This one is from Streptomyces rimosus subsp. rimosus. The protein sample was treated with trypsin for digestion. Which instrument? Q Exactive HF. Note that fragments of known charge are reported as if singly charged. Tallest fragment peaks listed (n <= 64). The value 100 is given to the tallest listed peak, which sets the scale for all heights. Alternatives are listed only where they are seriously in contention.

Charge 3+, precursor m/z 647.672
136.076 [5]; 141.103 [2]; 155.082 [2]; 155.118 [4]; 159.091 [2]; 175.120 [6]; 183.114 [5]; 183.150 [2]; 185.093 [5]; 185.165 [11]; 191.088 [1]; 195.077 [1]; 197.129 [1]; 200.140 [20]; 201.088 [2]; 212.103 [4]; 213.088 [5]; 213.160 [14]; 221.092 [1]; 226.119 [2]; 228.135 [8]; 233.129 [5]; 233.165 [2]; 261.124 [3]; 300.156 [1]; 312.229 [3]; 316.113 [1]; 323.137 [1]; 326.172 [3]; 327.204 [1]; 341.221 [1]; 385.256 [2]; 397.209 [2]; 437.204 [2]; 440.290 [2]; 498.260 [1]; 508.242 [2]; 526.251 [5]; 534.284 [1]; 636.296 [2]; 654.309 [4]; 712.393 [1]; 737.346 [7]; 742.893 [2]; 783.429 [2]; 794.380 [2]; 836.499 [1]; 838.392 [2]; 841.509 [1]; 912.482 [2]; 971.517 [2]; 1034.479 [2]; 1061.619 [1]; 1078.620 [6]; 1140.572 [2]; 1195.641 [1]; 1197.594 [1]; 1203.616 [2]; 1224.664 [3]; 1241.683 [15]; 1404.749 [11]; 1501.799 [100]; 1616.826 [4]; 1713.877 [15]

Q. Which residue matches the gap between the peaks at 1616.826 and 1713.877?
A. Observed 97.051, residue mass 97.053, matched to proline (P).

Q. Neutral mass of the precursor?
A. 1939.994 Da, where the mass equals 3 times (m/z − 1.00728).

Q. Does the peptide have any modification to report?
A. Nope.

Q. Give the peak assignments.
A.
136.076 immonium Y
175.120 y1
185.093 internal PD-CO
200.140 a2
213.088 internal PD
221.092 internal YG
228.135 b2
233.129 internal PY-CO
261.124 internal PY
326.172 internal LPD
385.256 y3
742.893 y12-NH3 2+
841.509 y7-NH3
1078.620 y9
1224.664 y10-NH3
1241.683 y10
1404.749 y11
1501.799 y12
1616.826 y13
1713.877 y14

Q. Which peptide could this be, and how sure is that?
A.
#1 NLPDPYYGYGFIRPLR | confident

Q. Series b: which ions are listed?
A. b2.

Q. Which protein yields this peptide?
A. Thermophilic serine proteinase (SRIMR7_10645, A0ABY3Z292), residues 282 to 297.

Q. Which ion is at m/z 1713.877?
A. m/z 1713.877: y14, the last 14 residues (PDPYYGYGFIRPLR), charge 1+.